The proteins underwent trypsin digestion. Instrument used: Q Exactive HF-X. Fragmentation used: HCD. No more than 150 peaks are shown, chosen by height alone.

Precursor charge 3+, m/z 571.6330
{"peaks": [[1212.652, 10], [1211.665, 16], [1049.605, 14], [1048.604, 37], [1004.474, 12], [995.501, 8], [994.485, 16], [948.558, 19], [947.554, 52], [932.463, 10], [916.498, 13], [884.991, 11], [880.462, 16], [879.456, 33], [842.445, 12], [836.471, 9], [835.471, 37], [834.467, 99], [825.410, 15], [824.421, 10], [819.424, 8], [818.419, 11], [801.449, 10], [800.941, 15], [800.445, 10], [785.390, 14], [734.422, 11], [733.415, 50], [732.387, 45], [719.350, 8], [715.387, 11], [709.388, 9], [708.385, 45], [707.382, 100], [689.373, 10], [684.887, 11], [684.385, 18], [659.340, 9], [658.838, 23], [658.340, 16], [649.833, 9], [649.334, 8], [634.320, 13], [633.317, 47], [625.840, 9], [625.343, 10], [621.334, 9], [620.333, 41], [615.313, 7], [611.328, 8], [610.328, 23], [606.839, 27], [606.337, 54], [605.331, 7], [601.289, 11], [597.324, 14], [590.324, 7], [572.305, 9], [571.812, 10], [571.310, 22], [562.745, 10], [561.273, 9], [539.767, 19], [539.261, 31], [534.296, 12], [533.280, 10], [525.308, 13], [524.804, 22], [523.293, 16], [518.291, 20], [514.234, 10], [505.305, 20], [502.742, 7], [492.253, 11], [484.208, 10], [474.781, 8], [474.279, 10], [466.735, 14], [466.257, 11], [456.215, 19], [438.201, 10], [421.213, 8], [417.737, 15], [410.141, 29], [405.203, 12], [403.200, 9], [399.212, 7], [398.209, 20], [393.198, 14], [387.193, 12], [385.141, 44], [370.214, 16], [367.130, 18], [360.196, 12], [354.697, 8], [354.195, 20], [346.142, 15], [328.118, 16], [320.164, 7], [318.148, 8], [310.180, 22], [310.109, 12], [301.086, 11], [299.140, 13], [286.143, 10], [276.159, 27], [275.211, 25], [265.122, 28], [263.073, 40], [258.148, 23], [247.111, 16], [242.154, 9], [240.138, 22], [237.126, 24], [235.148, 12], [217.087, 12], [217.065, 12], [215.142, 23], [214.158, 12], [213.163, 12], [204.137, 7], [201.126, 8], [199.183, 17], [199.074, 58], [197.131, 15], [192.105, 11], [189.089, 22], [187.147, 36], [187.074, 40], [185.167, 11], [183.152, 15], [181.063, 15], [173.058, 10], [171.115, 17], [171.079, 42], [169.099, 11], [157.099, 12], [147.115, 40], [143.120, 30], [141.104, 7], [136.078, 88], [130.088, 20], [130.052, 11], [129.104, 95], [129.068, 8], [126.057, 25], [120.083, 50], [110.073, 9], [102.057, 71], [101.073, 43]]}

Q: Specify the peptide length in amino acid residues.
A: Residues: 15.

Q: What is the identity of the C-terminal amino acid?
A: Lysine, symbol K.

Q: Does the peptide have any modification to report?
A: Modifications to report: none.

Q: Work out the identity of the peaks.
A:
834.467 y(7)
129.104 y(1)-H2O
136.078 immonium Y
102.057 a(1)
199.074 b(2)-H2O
606.337 y(10) 2+
947.554 y(8)
733.415 y(6)
385.141 b(4)-H2O
620.333 y(5)
147.115 y(1)
1048.604 y(9)
835.471 y(7) iso1
606.839 y(10) 2+ iso1
275.211 y(2)
189.089 a(2)
524.804 y(9) 2+
505.305 y(4)
130.088 y(1)-NH3
948.558 y(8) iso1
684.385 y(12) 2+
1211.665 y(10)
328.118 b(3)-H2O
417.737 y(7) 2+
1049.605 y(9) iso1
525.308 y(9) 2+ iso1
217.087 b(2)
684.887 y(12) 2+ iso1
734.422 y(6) iso1
474.279 y(8) 2+
484.208 b(5)-H2O
286.143 int. EGV
621.334 y(5) iso1
836.471 y(7) iso2
474.781 y(8) 2+ iso1
421.213 int. GVYT
320.164 int. GVY

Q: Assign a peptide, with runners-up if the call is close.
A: ESEGVYTITLDTEKK
Match probability: 0.99
Probable co-eluting peptide: M(+15.99)DFVDIEEK, charge 2, m/z 571.27; its peaks: b(2) 263.073, y(2) 276.159, y(3) 405.203, b(3) 410.141, y(4) 518.291, y(5) 633.317, y(6) 732.387, y(7) 879.456, y(8) 994.485